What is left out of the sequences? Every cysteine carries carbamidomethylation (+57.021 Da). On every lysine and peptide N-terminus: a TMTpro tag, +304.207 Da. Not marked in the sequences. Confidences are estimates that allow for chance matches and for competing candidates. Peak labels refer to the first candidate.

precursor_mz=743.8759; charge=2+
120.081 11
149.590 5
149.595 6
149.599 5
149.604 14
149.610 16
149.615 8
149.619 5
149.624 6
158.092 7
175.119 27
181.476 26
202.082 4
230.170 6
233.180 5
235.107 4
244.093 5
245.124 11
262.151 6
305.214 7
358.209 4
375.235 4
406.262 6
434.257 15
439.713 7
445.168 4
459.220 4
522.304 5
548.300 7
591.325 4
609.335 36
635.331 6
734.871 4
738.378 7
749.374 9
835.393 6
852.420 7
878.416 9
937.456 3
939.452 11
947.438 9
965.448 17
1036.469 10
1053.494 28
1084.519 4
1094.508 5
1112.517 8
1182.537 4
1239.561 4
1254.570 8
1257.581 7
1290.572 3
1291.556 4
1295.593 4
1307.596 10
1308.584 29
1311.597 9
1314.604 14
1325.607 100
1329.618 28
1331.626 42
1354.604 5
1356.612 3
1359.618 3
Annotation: {"y(1)": 175.119, "y(2)": 262.151, "y(3)": 375.235, "y(4)": 522.304, "y(5)": 609.335, "y(6)": 738.378, "y(7)": 852.420, "y(8)": 939.452, "y(9)": 1053.494, "b(1)": 434.257, "b(2)": 548.300, "b(3)": 635.331, "b(4)": 749.374, "b(5)": 878.416, "b(6)": 965.448, "b(7)": 1112.517, "y(1)-NH3": 158.092, "y(2)-NH3": 245.124, "y(3)-NH3": 358.209, "y(5)-H2O": 591.325, "y(7)-NH3": 835.393, "y(9)-NH3": 1036.469, "b(6)-H2O": 947.438, "b(7)-H2O": 1094.508, "a(1)": 406.262, "a(6)": 937.456, "a(7)": 1084.519, "p-H2O^2+": 734.871, "int. NS": 202.082, "int. SF": 235.107, "int. NE": 244.093, "int. NSNE": 445.168, "Imm-F": 120.081, "intact tag": 305.214}
Sequence: ENSNESFISR
Conf.: very high
Alternatives: none
PTMs: only the fixed ones
Formula: C56[13C]7H100N16[15N]2O23
Cleavages seen: 9 of 9
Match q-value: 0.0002
Source protein: Rabankyrin-5 (Ankfy1, Q810B6)
Location: 44-53
Neutral mass: 1485.737 Da
Residues the ladder does not order: none

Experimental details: Species listed for the study: Homo sapiens and Mus musculus. Digestion: trypsin. Tandem mass spectra were obtained on Orbitrap Eclipse by means of HCD fragmentation.